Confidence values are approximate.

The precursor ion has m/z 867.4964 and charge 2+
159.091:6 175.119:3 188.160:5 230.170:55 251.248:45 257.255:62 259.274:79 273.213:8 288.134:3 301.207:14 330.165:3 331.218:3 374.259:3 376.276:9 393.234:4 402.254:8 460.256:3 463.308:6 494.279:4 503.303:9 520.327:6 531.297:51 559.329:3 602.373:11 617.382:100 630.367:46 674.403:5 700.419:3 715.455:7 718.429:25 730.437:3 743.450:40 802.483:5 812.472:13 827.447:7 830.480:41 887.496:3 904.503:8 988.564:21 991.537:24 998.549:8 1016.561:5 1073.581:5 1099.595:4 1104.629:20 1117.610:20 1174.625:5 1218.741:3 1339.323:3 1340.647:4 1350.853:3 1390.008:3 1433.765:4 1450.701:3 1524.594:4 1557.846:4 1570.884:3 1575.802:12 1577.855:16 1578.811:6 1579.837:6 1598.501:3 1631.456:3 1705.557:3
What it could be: {"(tmt)-ATEVLSWTPGSK(tmt)": 0.99}
Molecular formula: C73[13C]8H130N16[15N]2O23; Precursor error: +1.0 ppm; Bonds covered: 11 of 11; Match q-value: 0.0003; Observed mass: 1732.978 Da
Assignments: 159.091 -> imm(W) | 230.170 -> intact tag | 273.213 -> a1 | 288.134 -> internal WT | 301.207 -> b1 | 330.165 -> internal TEV | 374.259 -> a2 | 376.276 -> y1 | 402.254 -> b2 | 463.308 -> y2 | 503.303 -> a3 | 520.327 -> y3 | 531.297 -> b3 | 602.373 -> a4 | 617.382 -> y4 | 630.367 -> b4 | 700.419 -> y5-H2O | 715.455 -> a5 | 718.429 -> y5 | 743.450 -> b5 | 802.483 -> a6 | 812.472 -> b6-H2O | 830.480 -> b6 | 904.503 -> y6 | 988.564 -> a7 | 991.537 -> y7 | 998.549 -> b7-H2O | 1016.561 -> b7 | 1099.595 -> b8-H2O | 1104.629 -> y8 | 1117.610 -> b8

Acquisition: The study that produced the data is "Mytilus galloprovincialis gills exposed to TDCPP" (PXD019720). The sample was obtained from Mytilus galloprovincialis. The sample: run type: fraction series; material: gills; mixed conditions: control, solvent control (acetone) and TDCPP 10 µg/L at 7 and 28 days; extract: high pH reversed-phase peptide fraction; fraction: fraction 6. The digest was prepared with trypsin. Mass spectrometer: LTQ Orbitrap Elite.